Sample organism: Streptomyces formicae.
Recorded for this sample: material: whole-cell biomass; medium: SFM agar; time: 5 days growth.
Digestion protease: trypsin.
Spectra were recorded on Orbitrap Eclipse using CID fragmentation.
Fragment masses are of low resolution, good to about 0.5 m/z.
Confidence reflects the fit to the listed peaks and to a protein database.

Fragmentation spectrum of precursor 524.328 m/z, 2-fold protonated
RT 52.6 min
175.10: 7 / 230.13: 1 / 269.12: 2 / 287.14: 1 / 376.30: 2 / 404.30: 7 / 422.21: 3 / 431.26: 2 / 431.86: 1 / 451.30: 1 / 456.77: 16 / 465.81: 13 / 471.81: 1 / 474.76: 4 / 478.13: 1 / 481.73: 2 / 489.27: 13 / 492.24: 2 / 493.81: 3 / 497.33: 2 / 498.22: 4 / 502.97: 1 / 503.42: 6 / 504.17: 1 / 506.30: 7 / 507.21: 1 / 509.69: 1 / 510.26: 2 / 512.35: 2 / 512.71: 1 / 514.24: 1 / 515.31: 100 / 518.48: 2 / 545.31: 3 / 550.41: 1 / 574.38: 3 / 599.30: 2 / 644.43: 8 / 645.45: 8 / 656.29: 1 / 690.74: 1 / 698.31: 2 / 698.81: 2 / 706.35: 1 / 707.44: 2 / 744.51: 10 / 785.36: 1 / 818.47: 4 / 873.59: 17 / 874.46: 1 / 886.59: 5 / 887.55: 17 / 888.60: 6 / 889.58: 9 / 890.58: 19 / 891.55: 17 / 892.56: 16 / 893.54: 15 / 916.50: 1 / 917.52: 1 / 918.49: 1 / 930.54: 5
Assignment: (+304.21)-VVAAVER, 0.99
Modified residues: a TMTpro tag on the N-terminus; Chemical formula: C40[13C]7H83N11[15N]2O13; Theoretical neutral mass: 1046.6409 Da; Bond coverage: 6 of 6; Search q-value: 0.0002; Protein match: N-acetyl-L,L-diaminopimelate deacetylase (KY5_6080, A0A291QHR9); Location: 275-281
Peak assignments:
| m/z | ion |
|---|---|
| 175.10 | y1 |
| 404.30 | b1 |
| 503.42 | b2 |
| 515.31 | p-H2O++ |
| 545.31 | y5 |
| 574.38 | b3 |
| 644.43 | y6 |
| 645.45 | b4 |
| 744.51 | b5 |
| 873.59 | b6 |
| 874.46 | b6 isotope |